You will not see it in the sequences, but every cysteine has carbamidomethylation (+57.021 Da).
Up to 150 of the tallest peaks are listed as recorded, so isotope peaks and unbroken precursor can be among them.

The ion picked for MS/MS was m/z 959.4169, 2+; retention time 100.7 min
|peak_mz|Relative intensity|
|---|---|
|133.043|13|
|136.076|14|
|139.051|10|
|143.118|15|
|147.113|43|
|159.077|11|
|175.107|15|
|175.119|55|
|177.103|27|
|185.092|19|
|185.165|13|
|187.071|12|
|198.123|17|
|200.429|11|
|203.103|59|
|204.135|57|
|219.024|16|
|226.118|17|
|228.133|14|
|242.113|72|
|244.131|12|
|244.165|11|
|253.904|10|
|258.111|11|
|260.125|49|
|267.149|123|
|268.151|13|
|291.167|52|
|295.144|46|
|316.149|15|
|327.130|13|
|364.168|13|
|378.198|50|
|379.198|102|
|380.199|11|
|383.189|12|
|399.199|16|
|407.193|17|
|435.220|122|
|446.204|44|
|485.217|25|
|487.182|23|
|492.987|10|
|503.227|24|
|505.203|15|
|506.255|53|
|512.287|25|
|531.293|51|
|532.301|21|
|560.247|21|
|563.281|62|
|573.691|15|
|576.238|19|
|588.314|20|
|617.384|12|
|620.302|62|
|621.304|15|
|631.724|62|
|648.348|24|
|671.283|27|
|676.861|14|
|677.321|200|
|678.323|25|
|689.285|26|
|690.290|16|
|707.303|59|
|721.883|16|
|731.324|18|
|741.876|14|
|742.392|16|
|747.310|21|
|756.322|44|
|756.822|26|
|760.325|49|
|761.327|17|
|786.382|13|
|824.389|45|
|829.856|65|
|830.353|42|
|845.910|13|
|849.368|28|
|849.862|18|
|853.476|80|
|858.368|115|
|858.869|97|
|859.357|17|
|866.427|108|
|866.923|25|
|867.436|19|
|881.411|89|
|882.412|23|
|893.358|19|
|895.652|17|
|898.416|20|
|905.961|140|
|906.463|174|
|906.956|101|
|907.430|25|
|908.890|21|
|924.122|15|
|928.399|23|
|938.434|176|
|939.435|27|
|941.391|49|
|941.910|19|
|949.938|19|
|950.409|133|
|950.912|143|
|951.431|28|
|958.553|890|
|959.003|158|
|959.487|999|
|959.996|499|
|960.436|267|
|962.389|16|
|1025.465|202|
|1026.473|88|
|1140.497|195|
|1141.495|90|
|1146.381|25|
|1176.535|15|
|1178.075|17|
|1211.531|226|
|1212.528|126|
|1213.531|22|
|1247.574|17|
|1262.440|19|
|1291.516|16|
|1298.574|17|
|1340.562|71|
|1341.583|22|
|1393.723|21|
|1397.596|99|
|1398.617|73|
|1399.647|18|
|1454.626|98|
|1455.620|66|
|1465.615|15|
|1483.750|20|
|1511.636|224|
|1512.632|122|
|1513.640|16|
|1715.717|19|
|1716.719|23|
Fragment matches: 147.11 is y1, 159.08 is int(TG), 175.11 is a2, 185.09 is b2-H2O, 187.07 is int(GE), 203.10 is b2, 204.14 is y2, 242.11 is b3-H2O, 260.13 is b3, 291.17 is y3, 378.20 is y4, 379.20 is a4, 380.20 is a4 M+1, 407.19 is b4, 435.22 is y5, 446.20 is b5-H2O, 503.23 is b6-H2O, 506.26 is y6, 560.25 is b7-H2O, 563.28 is y7, 620.30 is y8, 621.30 is y8 M+1, 677.32 is y9, 678.32 is y9 M+1, 689.29 is b8-H2O, 690.29 is b8-H2O M+1, 707.30 is b8, 747.31 is y19-H2O²⁺, 756.32 is y19²⁺, 756.82 is y19²⁺ M+1, 760.33 is b9-H2O, 761.33 is b9-H2O M+1, 824.39 is y10, 829.86 is y20²⁺, 830.35 is y20²⁺ M+1, 849.37 is y21-H2O²⁺, 858.37 is y21²⁺, 858.87 is y21²⁺ M+1, 881.41 is y11, 882.41 is y11 M+1, 893.36 is b10, 908.89 is y22²⁺, 938.43 is y12, 939.44 is y12 M+1, 950.41 is precursor-H2O²⁺, 950.91 is precursor-H2O²⁺ M+1, 962.39 is b11-H2O, 1025.47 is y13, 1026.47 is y13 M+1, 1140.50 is y14, 1141.50 is y14 M+1, 1211.53 is y15, 1212.53 is y15 M+1, 1213.53 is y15 M+2, 1340.56 is y16, 1397.60 is y17, 1454.63 is y18, 1455.62 is y18 M+1, 1511.64 is y19, 1512.63 is y19 M+1, 1513.64 is y19 M+2, 1715.72 is y21, 1716.72 is y21 M+1
Match: TTGFGGGEADSGGFGGGAGSSGK, probability 99%
Explained intensity: 46%; Residues whose order the peaks leave open: none

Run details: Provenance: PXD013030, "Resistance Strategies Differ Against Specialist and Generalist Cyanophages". The sample: organism: Synechococcus; treatment: cyanophage infection. The protease used was trypsin. Note that the data were acquired on Q Exactive with HCD fragmentation.